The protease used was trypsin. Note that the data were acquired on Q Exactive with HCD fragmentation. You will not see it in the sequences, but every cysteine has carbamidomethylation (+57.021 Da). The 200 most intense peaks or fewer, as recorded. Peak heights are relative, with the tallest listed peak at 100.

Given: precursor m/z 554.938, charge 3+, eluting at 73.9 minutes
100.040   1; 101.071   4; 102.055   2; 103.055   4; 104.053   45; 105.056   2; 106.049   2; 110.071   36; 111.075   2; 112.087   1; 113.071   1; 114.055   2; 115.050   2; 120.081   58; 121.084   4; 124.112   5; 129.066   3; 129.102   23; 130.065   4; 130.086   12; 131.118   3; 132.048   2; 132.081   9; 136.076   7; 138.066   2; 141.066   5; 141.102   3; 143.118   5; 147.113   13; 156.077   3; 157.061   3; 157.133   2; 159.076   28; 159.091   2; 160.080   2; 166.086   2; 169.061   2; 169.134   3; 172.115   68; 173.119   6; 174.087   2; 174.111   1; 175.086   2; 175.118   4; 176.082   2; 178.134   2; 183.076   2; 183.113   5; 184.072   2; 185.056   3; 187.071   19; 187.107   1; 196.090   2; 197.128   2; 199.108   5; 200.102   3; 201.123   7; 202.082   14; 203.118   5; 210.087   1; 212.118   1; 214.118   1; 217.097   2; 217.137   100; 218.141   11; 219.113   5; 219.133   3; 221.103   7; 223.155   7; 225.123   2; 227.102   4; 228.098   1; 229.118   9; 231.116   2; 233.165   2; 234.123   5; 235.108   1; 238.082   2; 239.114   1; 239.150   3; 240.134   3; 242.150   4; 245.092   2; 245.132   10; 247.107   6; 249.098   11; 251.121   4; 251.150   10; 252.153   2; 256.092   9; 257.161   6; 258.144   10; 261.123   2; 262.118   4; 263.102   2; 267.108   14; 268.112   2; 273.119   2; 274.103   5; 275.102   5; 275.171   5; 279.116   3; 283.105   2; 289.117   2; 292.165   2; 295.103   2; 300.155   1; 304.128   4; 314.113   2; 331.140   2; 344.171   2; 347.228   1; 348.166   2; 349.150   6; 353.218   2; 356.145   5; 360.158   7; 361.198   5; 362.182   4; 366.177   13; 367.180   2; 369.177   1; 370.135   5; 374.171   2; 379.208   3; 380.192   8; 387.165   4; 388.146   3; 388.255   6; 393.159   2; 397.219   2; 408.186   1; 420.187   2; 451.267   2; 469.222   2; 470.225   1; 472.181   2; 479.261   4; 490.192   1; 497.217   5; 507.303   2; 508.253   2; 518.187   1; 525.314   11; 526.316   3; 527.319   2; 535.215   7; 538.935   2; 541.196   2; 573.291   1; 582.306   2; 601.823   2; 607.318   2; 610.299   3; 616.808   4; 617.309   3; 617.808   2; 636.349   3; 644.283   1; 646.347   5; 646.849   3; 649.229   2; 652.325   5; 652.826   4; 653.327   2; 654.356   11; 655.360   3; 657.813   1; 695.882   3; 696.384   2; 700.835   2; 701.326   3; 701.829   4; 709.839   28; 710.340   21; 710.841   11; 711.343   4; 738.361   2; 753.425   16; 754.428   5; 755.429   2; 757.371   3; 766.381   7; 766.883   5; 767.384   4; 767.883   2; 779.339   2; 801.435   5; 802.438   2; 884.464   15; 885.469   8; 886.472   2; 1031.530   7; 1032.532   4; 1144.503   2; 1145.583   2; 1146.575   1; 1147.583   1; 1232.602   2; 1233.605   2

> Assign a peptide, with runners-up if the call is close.
MIDASNFMVEHLQK [confident, 99%]

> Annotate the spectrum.
immonium Q (101.071), immonium E (102.055), immonium M (104.053), immonium M 13C (105.056), immonium H (110.071), immonium H 13C (111.075), immonium F (120.081), immonium F 13C (121.084), y1-H2O (129.102), y1-NH3 (130.086), int(AS-H2O) (141.066), y1 (147.113), int(AS) (159.076), int(AS) 13C (160.080), int(SN-CO) (174.087), int(SN-H2O) (184.072), int(DA) (187.071), int(ID-CO) (201.123), int(SN) (202.082), a2 (217.137), a2 13C (218.141), int(HL-CO) (223.155), int(ID) (229.118), int(MV) (231.116), int(NF-CO) (234.123), int(EH-CO) (239.114), int(LQ) (242.150), b2 (245.132), int(EH-H2O) (249.098), int(FM-CO) (251.121), int(HL) (251.150), int(HL) 13C (252.153), int(DAS-H2O) (256.092), y2-H2O (257.161), y2-NH3 (258.144), int(NF) (262.118), int(EH) (267.108), int(EH) 13C (268.112), int(ASN) (273.119), int(DAS) (274.103), y2 (275.171), int(FM) (279.116), int(IDA) (300.155), int(SNF-H2O) (331.140), int(VEH-H2O) (348.166), int(SNF) (349.150), b3 (360.158), int(EHL-H2O) (362.182), int(VEH) (366.177), int(VEH) 13C (367.180), int(HLQ) (379.208), int(EHL) (380.192), int(DASN) (388.146), y3 (388.255), int(NFM) (393.159), int(ASNF) (420.187), int(VEHL) (479.261), int(MVEH) (497.217), y4-H2O (507.303), int(EHLQ) (508.253), y4 (525.314), y4 13C (526.316), y4 13C2 (527.319), y9(2+) (573.291), y10(2+) (616.808), y10(2+) 13C (617.309), y10(2+) 13C2 (617.808), y5-H2O (636.349), y11(2+) (652.325), y11(2+) 13C (652.826), y11(2+) 13C2 (653.327), y5 (654.356), y5 13C (655.360), y12-H2O(2+) (700.835), y12-NH3(2+) (701.326), y12-NH3(2+) 13C (701.829), y12(2+) (709.839), y12(2+) 13C (710.340), y12(2+) 13C2 (710.841), y12(2+) 13C3 (711.343), y6 (753.425), y6 13C (754.428), y6 13C2 (755.429), y13-H2O(2+) (757.371), y13(2+) (766.381), y13(2+) 13C (766.883), y13(2+) 13C2 (767.384), y13(2+) 13C3 (767.883), b7 (779.339), y7 (884.464), y7 13C (885.469), y7 13C2 (886.472), y8 (1031.530), y8 13C (1032.532), y9 (1145.583), y10 (1232.602), y10 13C (1233.605)

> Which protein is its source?
Mitochondrial import inner membrane translocase subunit (bma-ddp-1, A0A0K0J066), residues 73 to 86.

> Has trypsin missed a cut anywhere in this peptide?
None present.